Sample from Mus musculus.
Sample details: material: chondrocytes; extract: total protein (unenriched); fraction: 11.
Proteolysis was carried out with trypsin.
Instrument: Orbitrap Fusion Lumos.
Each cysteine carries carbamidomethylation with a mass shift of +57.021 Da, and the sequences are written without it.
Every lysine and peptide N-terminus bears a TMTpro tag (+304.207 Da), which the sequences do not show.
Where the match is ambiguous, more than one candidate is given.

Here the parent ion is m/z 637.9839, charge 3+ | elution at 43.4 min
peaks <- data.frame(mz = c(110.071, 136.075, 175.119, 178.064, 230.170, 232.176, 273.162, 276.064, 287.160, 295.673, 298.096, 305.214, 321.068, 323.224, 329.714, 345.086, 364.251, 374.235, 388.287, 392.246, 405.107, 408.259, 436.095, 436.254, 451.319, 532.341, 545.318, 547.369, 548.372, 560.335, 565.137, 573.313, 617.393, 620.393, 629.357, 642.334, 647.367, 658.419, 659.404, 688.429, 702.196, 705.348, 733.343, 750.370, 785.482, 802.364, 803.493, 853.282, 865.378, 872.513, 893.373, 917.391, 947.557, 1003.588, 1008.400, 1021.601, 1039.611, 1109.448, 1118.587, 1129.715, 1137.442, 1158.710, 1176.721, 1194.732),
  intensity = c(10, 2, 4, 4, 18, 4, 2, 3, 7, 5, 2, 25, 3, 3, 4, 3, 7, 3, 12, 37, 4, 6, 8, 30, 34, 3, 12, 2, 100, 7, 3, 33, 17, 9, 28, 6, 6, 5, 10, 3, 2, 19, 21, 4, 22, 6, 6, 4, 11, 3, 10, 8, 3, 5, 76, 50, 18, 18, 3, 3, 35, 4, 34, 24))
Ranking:
  MHCCDEVQPK (very strong)
Theoretical neutral mass: 1910.9298 Da
Mass error: +0.0 ppm
Intensity explained: 56%
Protein match: DNA replication licensing factor MCM6 (Mcm6, P97311)
Neutral mass: 1910.930 Da
Annotated peaks: H immonium = 110.071 | internal CD = 276.064 | b2^2+ = 287.160 | internal HC = 298.096 | whole tag = 305.214 | internal CC = 321.068 | internal CDE = 405.107 | a1 = 408.259 | internal CCD = 436.095 | b1 = 436.254 | y1 = 451.319 | a2 = 545.318 | y2 = 548.372 | internal CCDE = 565.137 | b2 = 573.313 | y3-18 = 658.419 | y3-17 = 659.404 | a3 = 705.348 | b3 = 733.343 | a4 = 865.378 | b4 = 893.373 | b5 = 1008.400 | a6 = 1109.448 | b6 = 1137.442